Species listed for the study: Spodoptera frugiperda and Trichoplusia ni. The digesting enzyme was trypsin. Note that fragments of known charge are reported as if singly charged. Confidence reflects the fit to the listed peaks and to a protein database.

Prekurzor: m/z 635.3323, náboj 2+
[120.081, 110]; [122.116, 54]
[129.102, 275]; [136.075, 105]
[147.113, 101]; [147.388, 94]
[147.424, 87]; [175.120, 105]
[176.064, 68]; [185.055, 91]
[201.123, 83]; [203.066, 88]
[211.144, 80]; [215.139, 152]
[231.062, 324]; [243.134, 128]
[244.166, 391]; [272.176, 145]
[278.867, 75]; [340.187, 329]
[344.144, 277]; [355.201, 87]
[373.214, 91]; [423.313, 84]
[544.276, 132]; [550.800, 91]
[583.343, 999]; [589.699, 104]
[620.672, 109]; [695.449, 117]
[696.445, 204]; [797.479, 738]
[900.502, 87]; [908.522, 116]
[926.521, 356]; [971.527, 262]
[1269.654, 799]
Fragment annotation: 147.11 is y1 +K, 244.17 is y2 +P, 373.21 is y3 +E, 583.34 is y5 +PI, 797.48 is y7 +TL, 926.52 is y8 +E, 231.06 is b2 +DD, 344.14 is b3 +L, 129.10 is y1-H2O, 355.20 is y3-H2O, 908.52 is y8-H2O, 203.07 is a2, 1269.65 is p, 211.14 is internal LP, 215.14 is internal TL, 243.13 is internal LE, 340.19 is internal PIE
Suggested sequence: DDLETLPIEPK (confidence 99%)
Modified residues: none
Molecular formula: C56H92N12O21
Monoisotopic mass: 1268.6500 Da
Precursor mass error: +0.0 ppm
Share of listed intensity explained: 71%
Protein match: Uncharacterized protein LOC113494674 (LOC113494674, A0A7E5VKN5)
Position in protein: 339-349
Protein's organism: Trichoplusia ni
Neutral mass: 1268.650 Da